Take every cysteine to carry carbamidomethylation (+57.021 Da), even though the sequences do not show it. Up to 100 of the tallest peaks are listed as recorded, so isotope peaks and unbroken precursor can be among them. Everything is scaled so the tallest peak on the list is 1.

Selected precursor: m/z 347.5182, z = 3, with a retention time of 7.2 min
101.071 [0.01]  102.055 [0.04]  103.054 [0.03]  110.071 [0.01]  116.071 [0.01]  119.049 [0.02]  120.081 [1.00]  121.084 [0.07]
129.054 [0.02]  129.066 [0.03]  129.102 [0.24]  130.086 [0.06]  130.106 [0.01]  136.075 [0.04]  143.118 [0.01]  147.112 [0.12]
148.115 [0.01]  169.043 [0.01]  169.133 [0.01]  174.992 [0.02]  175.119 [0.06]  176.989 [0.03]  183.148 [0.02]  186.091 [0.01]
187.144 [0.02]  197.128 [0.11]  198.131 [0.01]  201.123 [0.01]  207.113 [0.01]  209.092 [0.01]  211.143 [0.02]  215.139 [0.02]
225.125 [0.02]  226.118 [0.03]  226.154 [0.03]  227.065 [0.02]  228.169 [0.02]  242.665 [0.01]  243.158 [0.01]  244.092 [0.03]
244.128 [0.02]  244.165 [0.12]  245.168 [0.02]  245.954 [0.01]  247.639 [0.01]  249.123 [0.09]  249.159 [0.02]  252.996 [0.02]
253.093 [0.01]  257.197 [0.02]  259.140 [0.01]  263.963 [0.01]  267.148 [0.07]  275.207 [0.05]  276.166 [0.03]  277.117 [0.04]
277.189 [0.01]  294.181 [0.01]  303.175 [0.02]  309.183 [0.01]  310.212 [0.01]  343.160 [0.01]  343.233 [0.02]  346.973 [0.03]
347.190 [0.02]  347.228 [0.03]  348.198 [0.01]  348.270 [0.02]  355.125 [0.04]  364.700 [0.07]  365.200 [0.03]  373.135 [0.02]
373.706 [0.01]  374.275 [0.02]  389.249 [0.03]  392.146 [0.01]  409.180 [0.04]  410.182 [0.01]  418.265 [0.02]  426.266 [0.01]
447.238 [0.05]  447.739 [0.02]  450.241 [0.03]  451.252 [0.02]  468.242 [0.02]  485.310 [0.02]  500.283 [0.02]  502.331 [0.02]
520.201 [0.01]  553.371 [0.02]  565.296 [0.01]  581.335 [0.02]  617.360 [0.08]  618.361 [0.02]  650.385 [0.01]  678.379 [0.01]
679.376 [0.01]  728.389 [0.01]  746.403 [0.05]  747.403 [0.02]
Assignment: FFEDQVKK
Confidence: confident, 99%
PTMs: none | Share of listed intensity explained: 63% | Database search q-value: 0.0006 | Order taken from the database: none
Peak labels: 120.081 F immonium, 129.102 y1-H2O, 147.112 y1, 249.123 internal-FE-CO, 617.360 y5, 121.084 F immonium 13C, 364.700 y6-H2O^2+, 267.148 a2, 130.086 y1-NH3, 746.403 y6, 447.238 y7^2+, 275.207 y2, 102.055 E immonium, 355.125 internal-EDQ-H2O, 277.117 internal-FE, 244.092 internal-DQ, 365.200 y6-H2O^2+ 13C, 373.135 internal-EDQ, 747.403 y6 13C, 374.275 y3, 502.331 y4, 257.197 y2-H2O, 485.310 y4-NH3, 228.169 internal-VK, 447.739 y7^2+ 13C, 618.361 y5 13C, 243.158 y4-NH3^2+, 728.389 y6-H2O, 309.183 y5^2+, 373.706 y6^2+, 130.106 y1-H2O 13C, 392.146 internal-FED, 343.160 internal-DQV, 101.071 Q immonium, 148.115 y1 13C, 520.201 internal-FEDQ

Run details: The study's record names Dictyostelium discoideum and Salmonella enterica subsp. enterica serovar Typhimurium str. 14028S. Experimental condition: fraction: gel slice 1. Proteolysis was carried out with trypsin. Acquisition: HCD on Q Exactive.